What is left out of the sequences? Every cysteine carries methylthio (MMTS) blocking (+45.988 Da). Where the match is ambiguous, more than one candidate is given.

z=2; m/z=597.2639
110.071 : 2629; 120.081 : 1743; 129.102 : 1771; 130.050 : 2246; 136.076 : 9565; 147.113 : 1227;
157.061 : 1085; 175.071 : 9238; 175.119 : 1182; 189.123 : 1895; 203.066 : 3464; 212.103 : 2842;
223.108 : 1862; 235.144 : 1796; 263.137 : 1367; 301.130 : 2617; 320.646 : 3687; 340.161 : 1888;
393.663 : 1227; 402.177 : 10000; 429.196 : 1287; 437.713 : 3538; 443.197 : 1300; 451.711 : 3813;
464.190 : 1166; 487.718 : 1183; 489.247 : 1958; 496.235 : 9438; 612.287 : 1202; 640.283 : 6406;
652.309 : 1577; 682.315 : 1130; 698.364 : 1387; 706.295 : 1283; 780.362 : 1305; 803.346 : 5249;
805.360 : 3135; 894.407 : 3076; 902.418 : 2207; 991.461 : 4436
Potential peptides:
1. DSPNQYHYVA, probability 99%
Modified residues: none; Molecular formula: C53H72N14O18; Calculated mass: 1192.5149 Da; Precursor error: -1.4 ppm; Matched intensity: 61%; Cleavages seen: 6 of 9; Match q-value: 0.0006; Protein: Cullin-4A (Cul4a, B2RYJ3); Taxon: Rattus norvegicus
Fragment assignments: 110.071 Imm-H | 136.076 Imm-Y | 175.071 a2 | 189.123 y2 | 203.066 b2 | 212.103 internal-PN | 235.144 internal-YV-CO | 263.137 internal-YV | 301.130 internal-YH | 340.161 internal-PNQ | 464.190 internal-YHY | 487.718 y8-NH3++ | 489.247 y4 | 496.235 y8++ | 640.283 internal-PNQYH | 652.309 y5 | 780.362 y6 | 803.346 internal-PNQYHY | 894.407 y7 | 991.461 y8

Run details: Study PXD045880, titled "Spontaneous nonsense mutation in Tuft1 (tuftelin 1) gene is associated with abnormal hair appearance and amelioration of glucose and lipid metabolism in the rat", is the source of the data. The sample is from Rattus norvegicus. Sample conditions: strain: BXH6 recombinant inbred; material: liver; genotype: Tuft1 nonsense mutant. Digestion enzyme: trypsin. The peptide ions were fragmented by HCD; the mass spectrometer was Orbitrap Exploris 480.